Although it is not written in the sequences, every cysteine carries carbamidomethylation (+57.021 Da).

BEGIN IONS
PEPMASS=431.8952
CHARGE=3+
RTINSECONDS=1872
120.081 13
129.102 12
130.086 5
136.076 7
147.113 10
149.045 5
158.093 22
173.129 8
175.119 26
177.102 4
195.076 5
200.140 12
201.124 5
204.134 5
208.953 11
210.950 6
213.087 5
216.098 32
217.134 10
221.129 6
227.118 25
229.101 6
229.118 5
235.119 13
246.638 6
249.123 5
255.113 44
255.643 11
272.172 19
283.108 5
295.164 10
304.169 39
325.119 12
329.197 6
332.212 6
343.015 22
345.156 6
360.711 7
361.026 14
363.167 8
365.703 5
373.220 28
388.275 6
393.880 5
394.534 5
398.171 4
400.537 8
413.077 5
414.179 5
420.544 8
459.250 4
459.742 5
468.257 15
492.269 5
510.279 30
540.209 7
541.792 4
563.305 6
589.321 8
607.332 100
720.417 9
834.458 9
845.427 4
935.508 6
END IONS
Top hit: NPFTNLPHTPR
ID confidence: 0.99
Molecular formula: C58H88N18O16; Intensity explained: 59%; Cleavages seen: 10 of 10; Observed mass: 1292.664 Da
Peak identities:
120.081  imm(F)
158.093  y1-NH3
175.119  y1
195.076  b2-NH3
216.098  int(TN)
221.129  int(FT-CO)
235.119  int(PH)
246.638  y4-H2O++
249.123  int(FT)
255.643  y4++
272.172  y2
295.164  y5-H2O++
304.169  y5++
345.156  int(FTN-H2O)
360.711  y6++
363.167  int(FTN)
373.220  y3
393.880  y10+++
459.250  y8-H2O++
459.742  y8-NH3++
468.257  y8++
492.269  y4-H2O
510.279  y4
541.792  y9++
589.321  y5-H2O
607.332  y5
720.417  y6
834.458  y7
935.508  y8

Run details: Material from Homo sapiens was analysed. Sample details: clinical group: histologically normal; time: adult; material: monocytes; extract: basic reversed-phase peptide fractionation; method: basic reversed-phase fractionation, LTQ Orbitrap Elite; fraction: 25. The method of fragmentation was HCD.